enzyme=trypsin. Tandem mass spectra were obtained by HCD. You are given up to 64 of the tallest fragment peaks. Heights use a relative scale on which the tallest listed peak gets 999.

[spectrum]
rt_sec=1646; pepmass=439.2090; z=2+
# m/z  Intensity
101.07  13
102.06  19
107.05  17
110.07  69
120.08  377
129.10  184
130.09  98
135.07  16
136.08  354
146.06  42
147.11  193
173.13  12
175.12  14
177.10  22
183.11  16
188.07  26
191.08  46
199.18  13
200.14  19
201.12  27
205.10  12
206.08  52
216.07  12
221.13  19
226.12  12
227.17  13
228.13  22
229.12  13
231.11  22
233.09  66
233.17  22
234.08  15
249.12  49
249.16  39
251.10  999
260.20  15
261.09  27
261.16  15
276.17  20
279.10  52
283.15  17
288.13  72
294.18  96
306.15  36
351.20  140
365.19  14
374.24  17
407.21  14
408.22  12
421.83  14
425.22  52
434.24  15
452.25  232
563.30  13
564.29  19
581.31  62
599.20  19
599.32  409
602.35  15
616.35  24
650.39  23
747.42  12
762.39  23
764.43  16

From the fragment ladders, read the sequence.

The precursor, m/z 439.2090 with charge state 2+, has neutral mass 876.403 Da.

Series: y; read from: C-terminus; start: water plus a proton (19.018):
y1 147.11: +128.09 = K
y2 294.18: +147.07 = F
y3 351.20: +57.02 = G
y4 452.25: +101.05 = T
y5 599.32: +147.07 = F
y6 762.39: +163.07 = Y
MH+ minus the last y ion: 115.02 = D

The matched sequence, DYFTGFK, has a theoretical mass of 876.402 Da.

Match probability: 0.99
Fragment matches:
251.10	a2
599.32	y5
120.08	F immonium
136.08	Y immonium
452.25	y4
147.11	y1
129.10	y1-H2O
351.20	y3
130.09	y1-NH3
294.18	y2
288.13	FTG-H2O internal
581.31	y5-H2O
279.10	b2
249.12	FT internal
306.15	FTG internal
261.09	b2-H2O
762.39	y6
177.10	GF-CO internal
231.11	FT-H2O internal
276.17	y2-H2O
221.13	FT-CO internal
434.24	y4-H2O
205.10	GF internal